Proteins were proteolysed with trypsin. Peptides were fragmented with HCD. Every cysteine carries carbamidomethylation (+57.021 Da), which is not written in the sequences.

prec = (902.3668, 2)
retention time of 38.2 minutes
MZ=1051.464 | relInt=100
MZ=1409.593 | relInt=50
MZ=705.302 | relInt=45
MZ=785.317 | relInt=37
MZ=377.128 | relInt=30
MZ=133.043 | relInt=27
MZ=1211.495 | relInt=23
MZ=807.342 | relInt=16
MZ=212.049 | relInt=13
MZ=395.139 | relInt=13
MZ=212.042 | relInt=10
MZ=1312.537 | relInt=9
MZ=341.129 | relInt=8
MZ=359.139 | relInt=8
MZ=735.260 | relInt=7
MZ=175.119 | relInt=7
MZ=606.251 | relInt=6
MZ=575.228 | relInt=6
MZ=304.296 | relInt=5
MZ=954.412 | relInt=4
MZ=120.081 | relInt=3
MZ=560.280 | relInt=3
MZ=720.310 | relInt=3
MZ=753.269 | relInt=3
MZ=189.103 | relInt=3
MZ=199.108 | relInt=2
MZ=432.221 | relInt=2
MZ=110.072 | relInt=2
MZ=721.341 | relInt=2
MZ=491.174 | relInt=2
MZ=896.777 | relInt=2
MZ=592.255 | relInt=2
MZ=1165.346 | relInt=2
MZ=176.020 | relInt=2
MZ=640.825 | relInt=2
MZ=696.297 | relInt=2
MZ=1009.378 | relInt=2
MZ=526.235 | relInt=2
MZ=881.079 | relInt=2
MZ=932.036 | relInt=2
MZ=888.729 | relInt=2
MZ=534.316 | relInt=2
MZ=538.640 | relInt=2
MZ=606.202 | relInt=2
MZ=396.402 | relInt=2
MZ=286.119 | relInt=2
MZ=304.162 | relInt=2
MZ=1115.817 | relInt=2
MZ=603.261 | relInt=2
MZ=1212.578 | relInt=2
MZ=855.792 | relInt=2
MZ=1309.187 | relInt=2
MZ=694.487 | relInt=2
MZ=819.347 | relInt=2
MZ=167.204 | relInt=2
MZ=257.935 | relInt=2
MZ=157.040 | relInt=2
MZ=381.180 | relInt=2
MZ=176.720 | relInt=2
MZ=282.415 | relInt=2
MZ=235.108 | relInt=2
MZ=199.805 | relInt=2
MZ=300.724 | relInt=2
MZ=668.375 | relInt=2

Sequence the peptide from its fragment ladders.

The precursor's neutral mass is 1802.719 Da, given m/z 902.3668 and charge 2+.

y series (read from the C-terminus; start 19.018, water plus a proton):
y1 175.119: +156.101 = R
y2 304.162: +129.043 = E
y3 432.221: +128.059 = Q
y4 560.280: +128.059 = Q
y5 720.310: +160.030 = C(+57.02)
y6 807.342: +87.032 = S
y7 954.412: +147.070 = F
y8 1051.464: +97.052 = P
y9 1211.495: +160.031 = C(+57.02)
y10 1312.537: +101.042 = T
y11 1409.593: +97.056 = P
Gap from the last y ion to MH+: 394.13 = a stretch of undetermined residues

b series, N-terminal residue first, counted from a proton (1.007):
b2 235.108: +234.101 = a mass that would fit A + Y, or F + S, or H + P
b3 395.139: +160.031 = C(+57.02)
b? 753.269: +358.130 = a stretch of undetermined residues

That gives <234.101>CPTCPFSCQQER; these steps do not settle the rest.

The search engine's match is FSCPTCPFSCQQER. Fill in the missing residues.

FS weighs 234.100, for the gap of 234.101.
The peptide's calculated mass is 1802.717 Da.

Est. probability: 99%
Assignments: immonium F 120.081; immonium C(cam) 133.043; y1 175.119; internal PT 199.108; b2 235.108; y2 304.162; internal CPT-H2O 341.129; internal CPT 359.139; b3-H2O 377.128; b3 395.139; y3 432.221; y8^2 526.235; y4 560.280; b5-H2O 575.228; internal PTCPF 603.261; y9^2 606.251; y11-H2O^2 696.297; y11^2 705.302; y5 720.310; b6-H2O 735.260; b6 753.269; y12^2 785.317; y6 807.342; y7 954.412; y8 1051.464; y9 1211.495; y10 1312.537; y11 1409.593